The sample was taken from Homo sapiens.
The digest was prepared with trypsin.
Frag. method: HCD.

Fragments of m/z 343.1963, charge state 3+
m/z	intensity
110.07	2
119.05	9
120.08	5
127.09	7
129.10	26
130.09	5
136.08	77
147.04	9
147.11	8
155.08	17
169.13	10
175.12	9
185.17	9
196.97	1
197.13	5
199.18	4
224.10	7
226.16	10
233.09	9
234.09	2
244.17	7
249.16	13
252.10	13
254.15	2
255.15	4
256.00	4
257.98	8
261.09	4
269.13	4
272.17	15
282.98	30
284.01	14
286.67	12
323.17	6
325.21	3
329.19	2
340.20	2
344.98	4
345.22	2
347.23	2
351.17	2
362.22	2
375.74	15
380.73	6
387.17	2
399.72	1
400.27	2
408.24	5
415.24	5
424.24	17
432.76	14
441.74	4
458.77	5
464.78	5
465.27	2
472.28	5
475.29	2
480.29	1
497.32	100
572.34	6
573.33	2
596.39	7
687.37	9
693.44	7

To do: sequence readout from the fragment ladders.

The precursor is at m/z 343.1963, its charge is 3+, and its neutral mass is 1026.567 Da.

y ladder as read from the C-terminus, with water plus a proton (19.018) as the base:
y1 175.12: +156.10 = R
y2 272.17: +97.05 = P
y3 400.27: +128.10 = K
y4 497.32: +97.05 = P
y5 596.39: +99.07 = V
y6 693.44: +97.05 = P
Step from the final y ion to the whole peptide (MH+): 334.13 = a gap, left open

Partial sequence: <334.13>PVPKPR.

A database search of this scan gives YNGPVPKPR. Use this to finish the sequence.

334.13: YNG, 334.128 by calculation
Whole peptide: calculated 1026.561 Da, measured 1026.567.

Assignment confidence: almost certain
Explained peaks:
internal-GP-CO	127.09
immonium Y	136.08
internal-GP	155.08
internal-PV-CO	169.13
y1	175.12
internal-PV	197.13
internal-PK	226.16
y4 2+	249.16
internal-GPV	254.15
y2-NH3	255.15
b2-NH3	261.09
internal-NGP	269.13
y2	272.17
y6 2+	347.23
y7 2+	375.74
y3	400.27
y8-NH3 2+	424.24
y8 2+	432.76
y4-NH3	480.29
y4	497.32
y5	596.39
y6	693.44